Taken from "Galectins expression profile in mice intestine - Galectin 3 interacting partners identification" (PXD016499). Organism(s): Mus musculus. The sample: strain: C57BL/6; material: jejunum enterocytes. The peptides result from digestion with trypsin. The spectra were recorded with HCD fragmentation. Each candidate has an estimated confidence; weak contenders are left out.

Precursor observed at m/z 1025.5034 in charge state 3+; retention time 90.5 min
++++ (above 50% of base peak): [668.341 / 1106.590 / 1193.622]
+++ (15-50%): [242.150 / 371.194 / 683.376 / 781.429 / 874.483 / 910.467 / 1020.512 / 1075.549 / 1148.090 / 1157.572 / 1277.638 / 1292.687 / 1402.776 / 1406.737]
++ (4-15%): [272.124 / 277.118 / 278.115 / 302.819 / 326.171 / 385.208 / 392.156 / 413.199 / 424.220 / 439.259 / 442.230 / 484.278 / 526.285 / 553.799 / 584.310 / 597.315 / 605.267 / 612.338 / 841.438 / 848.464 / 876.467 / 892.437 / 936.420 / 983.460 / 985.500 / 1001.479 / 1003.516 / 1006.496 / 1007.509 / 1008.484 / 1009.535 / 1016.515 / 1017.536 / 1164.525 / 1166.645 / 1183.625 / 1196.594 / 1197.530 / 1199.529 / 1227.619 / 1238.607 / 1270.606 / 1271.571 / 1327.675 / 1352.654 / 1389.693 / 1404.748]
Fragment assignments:
424.220	y4
668.341	y6
781.429	y7
910.467	y8
1009.535	y9
1106.590	y10
553.799	y10^2+
1193.622	y11
597.315	y11^2+
1292.687	y12
1406.737	y13
1352.654	y24^2+
242.150	b3
371.194	b4
484.278	b5
612.338	b6
683.376	b7
841.438	b9
1001.479	b10
1164.525	b11
1277.638	b12
1389.693	y13-NH3
983.460	b10-H2O
272.124	internal AAE
278.115	internal NY
326.171	internal PVE
385.208	internal AAEL
392.156	internal NNY
439.259	internal PVEL
442.230	internal AELQ
Ranking:
1) VAAELQAGTC(cam)YINNYNVSPVELPFGGYK - high
Formula: C139H208N34O43S
Monoisotopic mass: 3073.4855 Da
Mass error: +0.9 ppm
Intensity explained: 64%
Precursor neutral mass: 3073.488 Da